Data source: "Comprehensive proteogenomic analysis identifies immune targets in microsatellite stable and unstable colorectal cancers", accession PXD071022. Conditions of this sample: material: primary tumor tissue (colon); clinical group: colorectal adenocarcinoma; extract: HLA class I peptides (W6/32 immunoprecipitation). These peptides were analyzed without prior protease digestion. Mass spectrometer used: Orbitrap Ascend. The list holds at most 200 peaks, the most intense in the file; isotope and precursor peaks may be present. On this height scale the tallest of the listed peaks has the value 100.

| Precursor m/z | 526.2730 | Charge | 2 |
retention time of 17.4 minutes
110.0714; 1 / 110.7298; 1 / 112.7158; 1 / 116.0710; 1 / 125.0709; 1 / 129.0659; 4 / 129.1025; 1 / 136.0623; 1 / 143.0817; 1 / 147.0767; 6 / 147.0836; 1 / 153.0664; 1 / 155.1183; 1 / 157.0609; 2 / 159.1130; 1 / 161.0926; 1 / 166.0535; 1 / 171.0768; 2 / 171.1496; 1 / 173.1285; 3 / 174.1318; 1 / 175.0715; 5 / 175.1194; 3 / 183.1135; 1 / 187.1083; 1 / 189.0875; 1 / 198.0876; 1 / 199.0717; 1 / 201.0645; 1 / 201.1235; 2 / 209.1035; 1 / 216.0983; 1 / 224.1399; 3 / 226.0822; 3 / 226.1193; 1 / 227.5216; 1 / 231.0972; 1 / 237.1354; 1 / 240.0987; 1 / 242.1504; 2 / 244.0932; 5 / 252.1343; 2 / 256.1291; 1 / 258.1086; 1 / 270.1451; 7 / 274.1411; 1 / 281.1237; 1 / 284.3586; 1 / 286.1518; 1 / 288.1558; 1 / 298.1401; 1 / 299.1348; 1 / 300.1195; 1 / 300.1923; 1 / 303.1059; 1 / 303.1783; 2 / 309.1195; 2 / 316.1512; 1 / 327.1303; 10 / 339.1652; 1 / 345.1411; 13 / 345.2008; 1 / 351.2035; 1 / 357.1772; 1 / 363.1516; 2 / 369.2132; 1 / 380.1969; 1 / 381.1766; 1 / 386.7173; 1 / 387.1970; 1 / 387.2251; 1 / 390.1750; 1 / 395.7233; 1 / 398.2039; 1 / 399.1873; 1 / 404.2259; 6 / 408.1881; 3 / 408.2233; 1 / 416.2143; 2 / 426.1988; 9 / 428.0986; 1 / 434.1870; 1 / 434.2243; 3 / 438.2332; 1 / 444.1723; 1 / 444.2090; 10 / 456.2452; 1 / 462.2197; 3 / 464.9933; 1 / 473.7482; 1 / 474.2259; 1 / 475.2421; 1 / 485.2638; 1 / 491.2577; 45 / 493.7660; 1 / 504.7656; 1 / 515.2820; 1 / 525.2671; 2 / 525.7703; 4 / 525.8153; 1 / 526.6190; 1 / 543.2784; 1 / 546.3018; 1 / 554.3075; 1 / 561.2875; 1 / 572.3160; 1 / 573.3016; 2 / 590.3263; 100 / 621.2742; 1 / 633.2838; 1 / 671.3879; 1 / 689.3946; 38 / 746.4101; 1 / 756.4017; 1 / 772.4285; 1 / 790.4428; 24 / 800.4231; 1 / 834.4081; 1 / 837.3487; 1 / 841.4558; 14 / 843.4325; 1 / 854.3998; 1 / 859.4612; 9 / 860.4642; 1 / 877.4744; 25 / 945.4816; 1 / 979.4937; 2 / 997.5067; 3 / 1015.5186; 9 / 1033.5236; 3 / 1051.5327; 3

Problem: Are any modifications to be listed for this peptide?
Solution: Nope.

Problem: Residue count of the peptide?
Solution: The peptide has 10 residues.

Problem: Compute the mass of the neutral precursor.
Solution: 1050.531 Da [(m/z − 1.00728) × 2].

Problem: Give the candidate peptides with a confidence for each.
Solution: {"SSSTVVSTQR": "99%"}

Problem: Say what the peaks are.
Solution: 147.0767: a2; 157.0609: b2-H2O; 159.1130: internal-VS-CO; 161.0926: internal-ST-CO; 171.0768: internal-ST-H2O; 173.1285: internal-TV-CO; 174.1318: internal-TV-CO iso1; 175.0715: b2; 175.1194: y1; 183.1135: internal-TV-H2O; 187.1083: internal-VS; 189.0875: internal-ST; 201.1235: internal-TV; 244.0932: b3-H2O; 270.1451: internal-STV-H2O; 286.1518: y2-NH3; 288.1558: internal-STV; 300.1923: internal-TVV; 303.1783: y2; 345.1411: b4-H2O; 345.2008: y6 2+; 363.1516: b4; 386.7173: y7-H2O 2+; 387.1970: y3-NH3; 387.2251: internal-STVV; 395.7233: y7 2+; 404.2259: y3; 416.2143: internal-VSTQ; 434.2243: a5; 444.2090: b5-H2O; 462.2197: b5; 473.7482: y9-H2O 2+; 491.2577: y4; 543.2784: b6-H2O; 561.2875: b6; 572.3160: y5-H2O; 573.3016: y5-NH3; 590.3263: y5; 671.3879: y6-H2O; 689.3946: y6; 772.4285: y7-H2O; 790.4428: y7; 859.4612: y8-H2O; 860.4642: y8-H2O iso1; 877.4744: y8; 1051.5327: precursor

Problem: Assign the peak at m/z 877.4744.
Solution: Peak at m/z 877.4744, assigned y8: the last 8 residues (STVVSTQR), charge 1+.

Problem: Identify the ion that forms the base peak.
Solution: m/z 590.3263 is labelled y5, which refers to the last 5 residues (VSTQR), charge 1+.

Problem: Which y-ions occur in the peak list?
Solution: y1, y2, y3, y4, y5, y6, y7 and y8.